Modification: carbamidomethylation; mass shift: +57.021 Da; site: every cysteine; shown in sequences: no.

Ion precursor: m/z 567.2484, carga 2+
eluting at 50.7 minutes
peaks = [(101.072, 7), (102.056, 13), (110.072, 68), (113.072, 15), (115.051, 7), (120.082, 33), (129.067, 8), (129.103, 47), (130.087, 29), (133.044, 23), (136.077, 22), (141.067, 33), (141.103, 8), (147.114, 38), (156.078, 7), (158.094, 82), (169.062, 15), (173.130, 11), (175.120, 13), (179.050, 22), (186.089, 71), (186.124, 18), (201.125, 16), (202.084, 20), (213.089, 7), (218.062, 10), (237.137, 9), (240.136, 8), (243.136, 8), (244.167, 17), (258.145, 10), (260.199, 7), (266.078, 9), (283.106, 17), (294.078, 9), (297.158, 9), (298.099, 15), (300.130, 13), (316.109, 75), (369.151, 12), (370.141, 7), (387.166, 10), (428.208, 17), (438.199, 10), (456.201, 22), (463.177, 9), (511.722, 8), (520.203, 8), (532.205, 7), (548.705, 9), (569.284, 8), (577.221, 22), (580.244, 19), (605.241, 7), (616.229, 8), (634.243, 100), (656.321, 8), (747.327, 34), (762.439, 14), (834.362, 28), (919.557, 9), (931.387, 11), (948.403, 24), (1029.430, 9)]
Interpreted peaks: 179.05 (y(1)), 316.11 (y(2)), 463.18 (y(3)), 520.20 (y(4)), 577.22 (y(5)), 634.24 (y(6)), 747.33 (y(7)), 834.36 (y(8)), 948.40 (y(9)), 186.09 (b(2)), 300.13 (b(3)), 387.17 (b(4)), 298.10 (y(2)-H2O), 931.39 (y(9)-NH3), 169.06 (b(2)-NH3), 283.11 (b(3)-NH3), 369.15 (b(4)-H2O), 370.14 (b(4)-NH3), 158.09 (a(2)), 115.05 (GG internal), 173.13 (SL-CO internal), 201.13 (SL internal), 202.08 (NS internal), 240.14 (SLG-H2O internal), 258.15 (SLG internal), 110.07 (H immonium), 120.08 (F immonium), 133.04 (C(cam) immonium)
Putative peptide: NANSLGGGFHC, 99%
Mods: only the fixed ones | Elemental formula: C46H68N16O16S | Theoretical neutral mass: 1132.4720 Da | Protein: Glycine amidinotransferase, mitochondrial (GATM, P50440) | Residues: 397-407 | Order taken from the database: N1-A2

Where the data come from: Origin (species): Homo sapiens. Recorded for this sample: method: Q Exactive, LC-MS/MS. Fragmentation was carried out by HCD.